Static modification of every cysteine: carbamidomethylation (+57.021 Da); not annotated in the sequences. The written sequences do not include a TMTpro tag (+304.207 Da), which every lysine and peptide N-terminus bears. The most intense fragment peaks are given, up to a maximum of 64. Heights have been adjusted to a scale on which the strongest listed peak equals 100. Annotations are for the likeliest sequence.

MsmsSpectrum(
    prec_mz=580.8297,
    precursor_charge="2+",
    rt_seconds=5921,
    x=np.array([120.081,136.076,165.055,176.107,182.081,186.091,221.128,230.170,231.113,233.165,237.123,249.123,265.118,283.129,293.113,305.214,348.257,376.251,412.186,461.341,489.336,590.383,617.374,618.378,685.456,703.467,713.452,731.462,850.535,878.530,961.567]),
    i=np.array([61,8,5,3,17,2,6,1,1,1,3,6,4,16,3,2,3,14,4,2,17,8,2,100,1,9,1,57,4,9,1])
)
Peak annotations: y1 (182.081), y2 (283.129), b1 (376.251), b2 (489.336), b3 (618.378), b4 (731.462), b5 (878.530), y2-H2O (265.118), y3-H2O (412.186), b4-H2O (713.452), b6-H2O (961.567), a1 (348.257), a2 (461.341), a3 (590.383), a4 (703.467), a5 (850.535), internal FT-CO (221.128), internal FT-H2O (231.113), internal FT (249.123), immonium F (120.081), immonium Y (136.076), tag ion (305.214)
Suggested sequence: ALEIFTY
ID confidence: confident, 99%
Modifications: only the fixed ones; Precursor mass error: -0.1 ppm; Share of listed intensity explained: 94%; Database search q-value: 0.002; Observed mass: 1159.645 Da; Termini: one end was not made by the enzyme

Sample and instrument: Taxon: Rattus norvegicus. The protein sample was treated with trypsin for digestion. Source instrument: Q Exactive HF.